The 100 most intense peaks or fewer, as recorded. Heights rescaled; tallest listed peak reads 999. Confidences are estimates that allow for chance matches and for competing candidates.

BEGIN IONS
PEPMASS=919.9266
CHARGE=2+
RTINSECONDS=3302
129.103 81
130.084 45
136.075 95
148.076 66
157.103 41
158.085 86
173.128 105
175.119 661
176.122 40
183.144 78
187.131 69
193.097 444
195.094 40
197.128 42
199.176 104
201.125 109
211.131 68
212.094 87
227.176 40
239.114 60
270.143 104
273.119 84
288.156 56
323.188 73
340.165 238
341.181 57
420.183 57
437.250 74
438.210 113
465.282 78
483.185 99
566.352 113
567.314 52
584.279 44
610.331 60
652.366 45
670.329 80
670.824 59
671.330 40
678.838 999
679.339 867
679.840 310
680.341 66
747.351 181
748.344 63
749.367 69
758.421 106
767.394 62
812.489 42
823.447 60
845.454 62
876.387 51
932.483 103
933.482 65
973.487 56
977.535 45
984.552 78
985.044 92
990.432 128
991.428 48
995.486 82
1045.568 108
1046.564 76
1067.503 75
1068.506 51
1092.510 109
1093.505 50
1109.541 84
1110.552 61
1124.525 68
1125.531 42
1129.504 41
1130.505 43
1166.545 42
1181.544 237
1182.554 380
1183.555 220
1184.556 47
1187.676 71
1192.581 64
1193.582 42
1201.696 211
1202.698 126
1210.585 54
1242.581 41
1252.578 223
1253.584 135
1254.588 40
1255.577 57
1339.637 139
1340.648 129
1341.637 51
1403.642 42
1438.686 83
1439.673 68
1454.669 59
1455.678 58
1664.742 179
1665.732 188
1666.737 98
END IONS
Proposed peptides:
* [+57.0215]-YFDPLRNEYFFDR (prob. 70%)
* something else (prob. 30%)
Fragment assignments: 175.119 y1, 584.279 y4, 747.351 y5, 876.387 y6, 990.432 y7, 678.838 y10²⁺, 483.185 b3, 1092.510 b8, 1255.577 b9, 1664.742 b12, 273.119 y2-NH3, 420.183 y3-NH3, 1129.504 y8-NH3, 1242.581 y9-NH3, 1339.637 y10-NH3, 670.329 y10-NH3²⁺, 1454.669 y11-NH3, 193.097 a1, 340.165 a2, 610.331 int. PLRNE, 136.075 imm Y, 176.122 y1+i, 670.824 y10-NH3²⁺+i, 671.330 y10-NH3²⁺+2i, 679.339 y10²⁺+i, 679.840 y10²⁺+2i, 680.341 y10²⁺+3i, 991.428 y7+i, 1093.505 b8+i, 1130.505 y8-NH3+i, 1340.648 y10-NH3+i, 1455.678 y11-NH3+i, 1665.732 b12+i, 1666.737 b12+2i

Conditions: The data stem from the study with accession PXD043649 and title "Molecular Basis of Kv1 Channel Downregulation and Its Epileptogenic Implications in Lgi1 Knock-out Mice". Material from Mus musculus was analysed. Conditions of this sample: extract: anti-Kv1.2 immunoprecipitate (CHAPS-solubilised). Digestion enzyme: trypsin. MS used: Q Exactive.